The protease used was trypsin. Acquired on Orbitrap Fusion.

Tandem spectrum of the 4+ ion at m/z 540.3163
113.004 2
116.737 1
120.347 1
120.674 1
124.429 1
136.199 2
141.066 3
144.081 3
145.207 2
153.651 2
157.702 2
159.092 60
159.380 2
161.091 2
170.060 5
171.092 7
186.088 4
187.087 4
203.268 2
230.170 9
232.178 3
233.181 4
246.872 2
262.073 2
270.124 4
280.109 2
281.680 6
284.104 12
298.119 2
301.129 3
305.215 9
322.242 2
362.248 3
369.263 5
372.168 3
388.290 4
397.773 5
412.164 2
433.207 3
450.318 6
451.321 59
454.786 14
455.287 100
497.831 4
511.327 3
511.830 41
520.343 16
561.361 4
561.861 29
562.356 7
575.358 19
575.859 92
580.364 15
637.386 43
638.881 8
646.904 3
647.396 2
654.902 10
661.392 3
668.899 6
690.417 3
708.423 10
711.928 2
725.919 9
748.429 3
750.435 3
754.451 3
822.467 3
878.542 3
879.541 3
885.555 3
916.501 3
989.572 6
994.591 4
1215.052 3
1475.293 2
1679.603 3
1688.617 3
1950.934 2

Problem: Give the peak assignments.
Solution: y1 +K(tmtpro) (451.321); y2 +E (580.364); y3 +G (637.386); y4 +A (708.423); y5 +N (822.467); b1++ +(tmtpro)-K(tmtpro) (369.263); b2++ +G (397.773); b3++ +D (455.287); b4++ +L (511.830); b5++ +Q (575.859); b6++ +W (668.899); b7++ +N (725.919); y2-H2O (562.356); y2-H2O++ (281.680); y4-H2O (690.417); internal NA (186.088); internal WN (301.129); internal WNA (372.168); Imm-W (159.092); tag ion (305.215)

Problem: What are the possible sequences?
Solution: (tmtpro)-K(tmtpro)GDLQWNAGEK(tmtpro)
Confidence: 0.99